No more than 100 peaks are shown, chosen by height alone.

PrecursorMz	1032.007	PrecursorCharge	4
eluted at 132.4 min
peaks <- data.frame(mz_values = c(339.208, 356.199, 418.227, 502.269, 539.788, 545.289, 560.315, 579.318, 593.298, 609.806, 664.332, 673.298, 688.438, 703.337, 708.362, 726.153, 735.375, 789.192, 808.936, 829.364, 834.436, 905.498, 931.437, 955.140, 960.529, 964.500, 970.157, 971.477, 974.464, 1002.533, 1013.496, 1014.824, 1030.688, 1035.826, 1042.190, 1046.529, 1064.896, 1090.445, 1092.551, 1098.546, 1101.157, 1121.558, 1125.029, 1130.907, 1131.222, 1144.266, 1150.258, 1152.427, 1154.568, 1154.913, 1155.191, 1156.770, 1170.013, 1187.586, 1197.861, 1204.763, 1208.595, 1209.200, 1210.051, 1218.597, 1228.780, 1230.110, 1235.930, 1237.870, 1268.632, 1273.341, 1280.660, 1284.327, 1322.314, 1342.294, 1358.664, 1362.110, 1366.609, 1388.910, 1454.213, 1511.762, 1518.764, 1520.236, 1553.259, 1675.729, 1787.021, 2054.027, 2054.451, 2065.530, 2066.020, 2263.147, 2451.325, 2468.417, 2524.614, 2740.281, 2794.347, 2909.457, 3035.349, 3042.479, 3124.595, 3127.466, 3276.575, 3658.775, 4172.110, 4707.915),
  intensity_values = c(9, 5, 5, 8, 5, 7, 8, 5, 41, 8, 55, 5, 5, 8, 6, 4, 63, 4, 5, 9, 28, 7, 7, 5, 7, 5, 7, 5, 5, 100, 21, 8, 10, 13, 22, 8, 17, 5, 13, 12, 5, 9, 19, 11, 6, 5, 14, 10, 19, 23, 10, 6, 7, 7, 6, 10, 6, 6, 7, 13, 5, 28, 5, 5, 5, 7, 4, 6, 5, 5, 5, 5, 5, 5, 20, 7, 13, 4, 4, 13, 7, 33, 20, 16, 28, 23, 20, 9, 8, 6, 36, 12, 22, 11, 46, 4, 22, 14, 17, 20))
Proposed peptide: LPEEW(diox)SQWLGGSSWPGYVRPLPPAAIESPAVAAPAYSR (confidence 15%); LPEEWSQWLGGSSW(diox)PGYVRPLPPAAIESPAVAAPAYSR (confidence 10%); LPEEWSQW(diox)LGGSSWPGYVRPLPPAAIESPAVAAPAYSR (confidence 10%)
Fragment ions (best match): 593.30 [y5], 664.33 [y6], 735.38 [y7], 834.44 [y8], 905.50 [y9], 1002.53 [y10], 545.29 [y11++], 1218.60 [y12], 609.81 [y12++], 1675.73 [b14], 2794.35 [b25], 1454.21 [b26++], 1518.76 [b27++], 1553.26 [b28-H2O++]

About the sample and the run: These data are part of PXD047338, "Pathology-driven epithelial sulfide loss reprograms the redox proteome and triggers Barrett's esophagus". The sample comes from Homo sapiens. Recorded for this sample: material: esophageal biopsy. Digestion enzyme: trypsin. For these measurements the instrument was timsTOF Pro 2.